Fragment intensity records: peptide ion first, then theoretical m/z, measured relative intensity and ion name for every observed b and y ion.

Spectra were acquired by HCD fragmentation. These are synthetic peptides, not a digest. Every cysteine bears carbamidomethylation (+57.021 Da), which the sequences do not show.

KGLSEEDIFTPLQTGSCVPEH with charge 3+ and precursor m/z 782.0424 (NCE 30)
156.077 37 y1
186.124 1 b2
285.119 6 y2
299.208 2 b3
321.139 1 y5++
364.655 1 y6++
380.180 1 b7++
382.172 100 y3
386.240 1 b4
436.722 1 b8++
443.690 1 y8++
481.241 9 y4
507.719 1 y9++
510.256 1 b9++
515.282 3 b5
560.780 7 b10++
609.306 2 b11++
612.788 12 y11++
641.271 6 y5
644.325 3 b6
663.311 2 y12++
665.848 1 b12++
728.303 8 y6
759.352 20 b7
780.401 1 b14++
785.325 23 y7
872.436 39 b8
886.372 28 y8
1014.431 8 y9
1019.504 23 b9
1120.552 38 b10
1127.515 4 y10
1217.605 1 b11
1224.568 11 y11
1325.615 1 y12
1330.689 6 b12
1458.747 2 b13

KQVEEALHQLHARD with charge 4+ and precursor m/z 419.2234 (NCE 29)
134.045 1 y1
243.140 1 b4++
249.625 5 y4++
257.161 3 b2
290.146 4 y2
292.819 17 y7+++
306.167 1 y5++
307.661 2 b5++
330.514 9 y8+++
354.193 11 y9+++
356.229 12 b3
361.183 30 y3
370.196 5 y6++
397.207 2 y10+++
438.725 100 y7++
440.221 2 y11+++
468.251 9 b8++
473.244 4 y12+++
485.272 13 b4
495.267 35 y8++
498.242 21 y4
515.930 2 y13+++
530.786 34 y9++
532.280 4 b9++
588.822 1 b10++
595.307 27 y10++
611.326 20 y5
614.314 12 b5
659.829 21 y11++
685.352 12 b6
709.363 1 y12++
739.385 23 y6
798.436 1 b7
876.443 5 y7
935.495 1 b8

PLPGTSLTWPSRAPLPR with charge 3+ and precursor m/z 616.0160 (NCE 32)
175.119 1 y1
211.144 9 b2
272.172 1 y2
447.269 2 y8++
482.309 1 y4
540.309 10 y9++
553.346 1 y5
590.833 7 y10++
647.375 4 y11++
690.891 8 y12++
741.415 9 y13++
769.926 21 y14++
787.938 1 b15++
818.452 100 y15++
874.994 2 y16++
893.532 1 y8
1364.732 1 b13

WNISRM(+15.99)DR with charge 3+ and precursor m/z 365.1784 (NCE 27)
175.119 34 y1
290.146 6 y2
297.145 2 y4++
301.130 2 b2
340.661 18 y5++
397.203 25 y6++
402.695 2 b6++
414.214 10 b3
454.224 100 y7++

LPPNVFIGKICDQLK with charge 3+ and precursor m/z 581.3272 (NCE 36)
147.113 33 y1
211.144 32 b2
260.197 17 y2
388.255 17 y3
388.702 3 y6++
452.750 3 y7++
481.260 15 y8++
483.792 5 b9++
503.282 19 y4
521.308 2 b5
537.802 11 y9++
611.337 22 y10++
660.871 11 y11++
663.313 80 y5
668.377 25 b6
717.892 16 y12++
766.419 60 y13++
776.397 58 y6
814.945 14 y14++
904.492 16 y7
961.514 100 y8
1074.598 39 y9
1221.666 40 y10
1320.734 11 y11